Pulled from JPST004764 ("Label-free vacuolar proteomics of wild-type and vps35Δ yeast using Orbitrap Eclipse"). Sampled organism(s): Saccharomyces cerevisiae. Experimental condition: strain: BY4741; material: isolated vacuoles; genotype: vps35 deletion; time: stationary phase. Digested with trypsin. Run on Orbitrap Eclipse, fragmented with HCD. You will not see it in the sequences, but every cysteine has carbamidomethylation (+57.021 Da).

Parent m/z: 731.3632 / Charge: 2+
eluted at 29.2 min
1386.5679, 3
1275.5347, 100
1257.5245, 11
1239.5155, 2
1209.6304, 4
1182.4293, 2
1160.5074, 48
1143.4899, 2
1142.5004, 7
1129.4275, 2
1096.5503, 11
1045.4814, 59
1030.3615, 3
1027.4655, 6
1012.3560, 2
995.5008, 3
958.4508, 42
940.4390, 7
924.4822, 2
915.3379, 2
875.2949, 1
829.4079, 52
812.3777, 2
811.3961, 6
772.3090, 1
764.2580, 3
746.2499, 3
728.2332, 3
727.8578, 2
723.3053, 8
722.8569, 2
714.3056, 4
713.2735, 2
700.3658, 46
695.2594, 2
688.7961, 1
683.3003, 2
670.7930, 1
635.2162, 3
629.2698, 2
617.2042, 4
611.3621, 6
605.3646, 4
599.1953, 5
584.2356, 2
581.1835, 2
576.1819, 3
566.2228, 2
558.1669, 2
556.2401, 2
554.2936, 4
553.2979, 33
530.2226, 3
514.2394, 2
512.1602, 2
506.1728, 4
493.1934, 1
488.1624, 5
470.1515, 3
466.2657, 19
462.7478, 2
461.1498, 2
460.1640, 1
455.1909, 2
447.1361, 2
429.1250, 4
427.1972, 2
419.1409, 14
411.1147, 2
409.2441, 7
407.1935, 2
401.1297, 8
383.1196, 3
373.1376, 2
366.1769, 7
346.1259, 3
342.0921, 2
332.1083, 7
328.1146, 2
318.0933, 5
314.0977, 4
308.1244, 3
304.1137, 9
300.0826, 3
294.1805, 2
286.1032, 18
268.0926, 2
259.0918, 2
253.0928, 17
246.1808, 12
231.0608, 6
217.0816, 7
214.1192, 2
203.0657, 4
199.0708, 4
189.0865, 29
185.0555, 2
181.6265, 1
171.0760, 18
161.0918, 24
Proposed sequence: DHITSDSTPLTFK 0.85
Elemental formula: C64H100N16O23
Intensity explained: 6%
Cleavages seen: 5 of 12
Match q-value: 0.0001
From protein: Nucleoporin NUP159 (NUP159, P40477)
Location: 69-81
Species: Saccharomyces cerevisiae
Observed mass: 1460.712 Da
Order taken from the database: D1-H2, S5-T8, P9-T11, F12-K13
Peak assignments:
253.0928 b2
294.1805 y2
366.1769 b3
605.3646 y5
722.8569 precursor-NH3²⁺
995.5008 y9
1096.5503 y10
1209.6304 y11
Another precursor seems to contribute: STDDSEEFSGYVK [z=2] - b2 189.0865, y2 246.1808, b3 304.1137, y3 409.2441, b4 419.1409, y4 466.2657, b5 506.1728, y5 553.2979, b6 635.2162, y6 700.3658, b7 764.2580, y7 829.4079, y8 958.4508, y9 1045.4814, y10 1160.5074, y11 1275.5347